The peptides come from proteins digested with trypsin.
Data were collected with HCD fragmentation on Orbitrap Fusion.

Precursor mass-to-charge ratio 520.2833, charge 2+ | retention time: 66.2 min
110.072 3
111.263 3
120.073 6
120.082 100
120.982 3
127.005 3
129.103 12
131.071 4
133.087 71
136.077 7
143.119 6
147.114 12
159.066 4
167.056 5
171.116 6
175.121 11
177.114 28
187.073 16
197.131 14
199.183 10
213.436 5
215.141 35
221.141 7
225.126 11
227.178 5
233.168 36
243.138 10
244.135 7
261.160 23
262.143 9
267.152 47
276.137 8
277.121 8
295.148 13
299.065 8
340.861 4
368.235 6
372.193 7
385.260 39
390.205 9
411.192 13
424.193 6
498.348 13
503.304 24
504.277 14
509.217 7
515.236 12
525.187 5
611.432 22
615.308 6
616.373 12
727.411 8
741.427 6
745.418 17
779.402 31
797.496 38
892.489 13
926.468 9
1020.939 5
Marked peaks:
147.114,y1 +K
261.160,y2 +N
390.205,y3 +E
616.373,y5 +LL
745.418,y6 +E
892.489,y7 +F
295.148,b2 +FF
424.193,b3 +E
779.402,b6 +LLE
129.103,y1-H2O
244.135,y2-NH3
372.193,y3-H2O
727.411,y6-H2O
267.152,a2
120.082,imm. F
Possible identities: {"FFELLENK": 0.99}
Formula: C50H74N10O14
Calculated mass: 1038.5386 Da
Precursor error: +12.9 ppm
Measured neutral mass: 1038.552 Da